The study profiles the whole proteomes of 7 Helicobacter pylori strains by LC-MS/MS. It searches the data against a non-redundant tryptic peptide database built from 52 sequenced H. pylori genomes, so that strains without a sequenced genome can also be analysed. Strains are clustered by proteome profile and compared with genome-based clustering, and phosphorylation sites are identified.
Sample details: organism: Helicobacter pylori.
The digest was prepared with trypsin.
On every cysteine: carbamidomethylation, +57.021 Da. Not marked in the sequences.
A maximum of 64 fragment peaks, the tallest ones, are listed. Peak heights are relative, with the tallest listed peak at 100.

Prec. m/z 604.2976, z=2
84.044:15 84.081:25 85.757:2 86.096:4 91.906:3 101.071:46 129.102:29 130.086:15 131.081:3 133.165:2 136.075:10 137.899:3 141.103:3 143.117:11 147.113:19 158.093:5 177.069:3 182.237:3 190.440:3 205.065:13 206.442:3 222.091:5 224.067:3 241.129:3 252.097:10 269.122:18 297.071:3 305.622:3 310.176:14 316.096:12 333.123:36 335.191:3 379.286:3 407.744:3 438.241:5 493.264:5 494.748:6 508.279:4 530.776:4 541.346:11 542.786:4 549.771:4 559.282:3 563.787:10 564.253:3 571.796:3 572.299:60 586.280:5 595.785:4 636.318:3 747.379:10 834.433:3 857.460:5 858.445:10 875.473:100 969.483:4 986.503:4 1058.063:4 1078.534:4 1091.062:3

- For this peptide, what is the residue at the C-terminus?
  The residue is lysine (K).

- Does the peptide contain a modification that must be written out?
  Yes, it bears oxidation on M1.

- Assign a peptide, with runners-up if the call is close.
  M(ox)GQPNRPTYK (prob. 99%)

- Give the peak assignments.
  - 147.113: y_1+
- 310.176: y_2+
- 508.279: y_4+
- 875.473: y_7+
- 438.241: y_7++
- 530.776: y_9++
- 205.065: b_2+
- 333.123: b_3+
- 129.102: y_1-H2O+
- 130.086: y_1-NH3+
- 857.460: y_7-H2O+
- 858.445: y_7-NH3+
- 986.503: y_8-NH3+
- 493.264: y_8-H2O++
- 269.122: b_3-CH4SO+
- 316.096: b_3-NH3+
- 636.318: b_6-CH4SO+
- 177.069: a_2+
- 572.299: p-CH4SO++
- 595.785: p-NH3++
- 84.044: imm Q-NH3
- 84.081: imm K-NH3
- 101.071: imm Q
- 136.075: imm Y

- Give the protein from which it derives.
  Ferredoxin--NADP reductase (HPATCC43504_00632, A0AAD1DBE4, Helicobacter pylori), residues 133 to 142; the same sequence is also encoded elsewhere (other genes: 12).

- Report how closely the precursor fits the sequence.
  By calculation the m/z is 604.2980, which means an error of -0.7 ppm.